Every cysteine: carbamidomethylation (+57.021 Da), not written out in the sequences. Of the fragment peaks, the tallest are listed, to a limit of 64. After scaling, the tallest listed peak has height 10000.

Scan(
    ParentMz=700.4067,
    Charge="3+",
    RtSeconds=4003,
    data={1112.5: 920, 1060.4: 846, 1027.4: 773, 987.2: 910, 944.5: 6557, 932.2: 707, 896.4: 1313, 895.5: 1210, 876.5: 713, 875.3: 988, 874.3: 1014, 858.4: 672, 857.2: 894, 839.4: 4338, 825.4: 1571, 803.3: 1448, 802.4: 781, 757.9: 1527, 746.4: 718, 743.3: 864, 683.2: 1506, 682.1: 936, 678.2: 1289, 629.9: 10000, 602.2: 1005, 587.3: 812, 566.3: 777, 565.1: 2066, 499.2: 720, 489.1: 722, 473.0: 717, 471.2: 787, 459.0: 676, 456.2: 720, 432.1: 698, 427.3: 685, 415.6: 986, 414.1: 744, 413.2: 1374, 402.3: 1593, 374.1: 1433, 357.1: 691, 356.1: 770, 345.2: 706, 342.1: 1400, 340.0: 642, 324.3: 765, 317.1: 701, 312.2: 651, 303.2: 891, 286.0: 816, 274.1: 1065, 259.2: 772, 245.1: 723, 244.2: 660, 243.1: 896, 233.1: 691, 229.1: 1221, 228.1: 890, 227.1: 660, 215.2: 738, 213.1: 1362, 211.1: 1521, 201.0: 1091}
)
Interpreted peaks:
* 303.2 = y3
* 432.1 = y4
* 803.3 = y7
* 402.3 = y7^2
* 1060.4 = y9
* 587.3 = y10^2
* 757.9 = y13^2
* 839.4 = y14^2
* 895.5 = y15^2
* 944.5 = y16^2
* 629.9 = y16^3
* 213.1 = b2
* 228.1 = y2-18
* 229.1 = y2-17
Shortlist:
- LVPLYVQLLKELEEEGVK - high, 99%
Calculated monoisotopic mass: 2098.1926 Da
Error: +2.7 ppm
Matched intensity: 42%
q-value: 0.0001
Source protein: 5-methyltetrahydropteroyltriglutamate--homocysteine methyltransferase (metE, P80877)
Residues: 182-199
Species: Bacillus subtilis
Measured neutral mass: 2098.198 Da

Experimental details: The biological material was derived from Bacillus subtilis subsp. subtilis NCIB 3610 = ATCC 6051 = DSM 10. Recorded for this sample: strain: NCIB 3610; material: pellicle biofilm cells; time: 32 h. Protein digestion was performed with trypsin. Fragmentation: HCD. Fragment masses are of low resolution, good to about 0.5 m/z.